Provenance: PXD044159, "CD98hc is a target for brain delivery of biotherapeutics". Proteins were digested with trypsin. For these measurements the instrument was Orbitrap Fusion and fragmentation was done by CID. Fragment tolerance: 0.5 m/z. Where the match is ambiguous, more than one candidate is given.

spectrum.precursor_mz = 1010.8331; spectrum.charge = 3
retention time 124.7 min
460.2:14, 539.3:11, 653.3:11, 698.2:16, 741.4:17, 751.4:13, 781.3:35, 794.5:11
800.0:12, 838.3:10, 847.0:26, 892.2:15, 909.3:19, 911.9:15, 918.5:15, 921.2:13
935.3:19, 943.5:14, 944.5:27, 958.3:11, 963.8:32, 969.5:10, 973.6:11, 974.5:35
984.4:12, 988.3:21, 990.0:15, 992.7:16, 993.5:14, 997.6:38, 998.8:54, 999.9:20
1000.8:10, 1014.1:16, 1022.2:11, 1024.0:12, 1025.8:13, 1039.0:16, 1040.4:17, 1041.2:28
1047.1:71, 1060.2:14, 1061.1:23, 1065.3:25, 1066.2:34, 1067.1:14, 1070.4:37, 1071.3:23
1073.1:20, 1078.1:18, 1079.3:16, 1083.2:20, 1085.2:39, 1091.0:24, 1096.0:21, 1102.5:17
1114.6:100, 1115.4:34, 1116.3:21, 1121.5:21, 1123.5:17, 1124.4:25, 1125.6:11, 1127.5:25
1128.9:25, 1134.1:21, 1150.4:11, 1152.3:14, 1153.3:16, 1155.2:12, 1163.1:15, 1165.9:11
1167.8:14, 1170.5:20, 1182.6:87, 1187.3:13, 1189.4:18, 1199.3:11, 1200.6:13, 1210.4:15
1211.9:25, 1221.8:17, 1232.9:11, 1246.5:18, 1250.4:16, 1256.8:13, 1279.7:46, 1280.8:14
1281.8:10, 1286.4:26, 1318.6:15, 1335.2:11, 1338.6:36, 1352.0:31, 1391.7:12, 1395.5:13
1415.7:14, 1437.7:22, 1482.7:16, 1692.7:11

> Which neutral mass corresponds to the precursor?
Taking the proton mass 1.00728 off the m/z and then multiplying by 3 gives 3029.477 Da.

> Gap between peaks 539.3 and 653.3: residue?
The step is 114.0; asparagine (N) has residue mass 114.0 and matches it.

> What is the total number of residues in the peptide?
A total of 22 residues.

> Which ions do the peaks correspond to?
539.3: y2+, 653.3: y3+, 781.3: y4+, 918.5: y5+, 1395.5: y9+, 1482.7: y10+, 1692.7: y12+, 847.0: y12++, 1070.4: y16++, 1286.4: y20++, 1352.0: y21++, 460.2: b2+, 1123.5: b8+, 1338.6: b10+, 1125.6: b18++, 1246.5: b20++

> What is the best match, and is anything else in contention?
[TMT6plex]-VMPFSTAC[Carbamidomethyl]NTPLSNFESHQNYK[TMT6plex] (prob. 99%)